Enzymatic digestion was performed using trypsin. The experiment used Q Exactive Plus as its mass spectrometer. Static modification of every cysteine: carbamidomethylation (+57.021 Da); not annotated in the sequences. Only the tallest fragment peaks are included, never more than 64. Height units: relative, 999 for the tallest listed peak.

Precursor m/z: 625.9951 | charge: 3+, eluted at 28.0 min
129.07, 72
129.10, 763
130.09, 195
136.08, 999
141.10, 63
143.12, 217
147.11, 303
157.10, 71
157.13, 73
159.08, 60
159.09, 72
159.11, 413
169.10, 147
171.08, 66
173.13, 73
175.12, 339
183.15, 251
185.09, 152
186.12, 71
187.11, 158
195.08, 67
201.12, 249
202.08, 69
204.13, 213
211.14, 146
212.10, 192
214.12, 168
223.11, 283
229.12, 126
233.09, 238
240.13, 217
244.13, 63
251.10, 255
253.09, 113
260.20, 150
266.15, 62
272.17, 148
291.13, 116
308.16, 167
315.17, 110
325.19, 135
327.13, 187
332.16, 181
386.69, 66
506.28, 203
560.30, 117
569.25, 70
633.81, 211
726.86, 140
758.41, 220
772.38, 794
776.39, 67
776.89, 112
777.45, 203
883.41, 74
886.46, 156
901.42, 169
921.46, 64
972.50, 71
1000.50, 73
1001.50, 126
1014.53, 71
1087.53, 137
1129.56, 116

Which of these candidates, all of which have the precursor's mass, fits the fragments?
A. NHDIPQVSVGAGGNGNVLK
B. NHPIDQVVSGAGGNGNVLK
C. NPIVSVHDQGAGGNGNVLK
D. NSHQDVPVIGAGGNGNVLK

Option C: NPIVSVHDQGAGGNGNVLK.

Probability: 99%
Fragment assignments: y1-H2O at 129.10 | y1 at 147.11 | y8 at 758.41 | y13++ at 633.81 | y1-NH3 at 130.09 | b2 at 212.10 | b3-NH3 at 308.16 | y10 at 886.46 | y2 at 260.20 | y15++ at 726.86 | b3 at 325.19 | y12 at 1129.56 | y16++ isotope at 776.89 | y11 at 1014.53 | y16++ at 776.39 | b2-NH3 at 195.08